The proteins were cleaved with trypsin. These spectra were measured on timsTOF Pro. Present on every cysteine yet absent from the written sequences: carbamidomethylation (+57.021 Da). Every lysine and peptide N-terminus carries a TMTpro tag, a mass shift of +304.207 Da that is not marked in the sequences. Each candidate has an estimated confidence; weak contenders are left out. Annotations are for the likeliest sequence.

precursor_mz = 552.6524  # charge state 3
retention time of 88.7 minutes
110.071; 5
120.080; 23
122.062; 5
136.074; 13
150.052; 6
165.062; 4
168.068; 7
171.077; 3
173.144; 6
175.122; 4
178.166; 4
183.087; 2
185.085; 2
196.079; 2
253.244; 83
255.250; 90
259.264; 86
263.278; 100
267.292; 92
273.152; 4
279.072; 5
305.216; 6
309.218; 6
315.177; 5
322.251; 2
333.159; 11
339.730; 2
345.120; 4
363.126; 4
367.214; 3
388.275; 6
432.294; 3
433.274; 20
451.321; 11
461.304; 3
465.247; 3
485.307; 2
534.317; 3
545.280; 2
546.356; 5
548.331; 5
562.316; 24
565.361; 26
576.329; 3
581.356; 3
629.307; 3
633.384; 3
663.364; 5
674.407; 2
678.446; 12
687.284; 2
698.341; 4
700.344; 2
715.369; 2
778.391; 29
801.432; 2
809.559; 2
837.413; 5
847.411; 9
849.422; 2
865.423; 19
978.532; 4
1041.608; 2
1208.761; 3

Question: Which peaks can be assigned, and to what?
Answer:
ion	m/z
tag ion	305.216
y3++	339.730
b1	433.274
y1	451.321
a2	534.317
y2-NH3	548.331
b2	562.316
y2	565.361
b3	663.364
y3	678.446
b4	778.391
b5-H2O	847.411
b5	865.423

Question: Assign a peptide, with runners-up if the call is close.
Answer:
#1 QETDSLLNK | confident

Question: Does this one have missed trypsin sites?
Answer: Zero missed sites.

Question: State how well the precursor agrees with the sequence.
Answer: The m/z calculates to 552.6535, so the error is -2.0 ppm.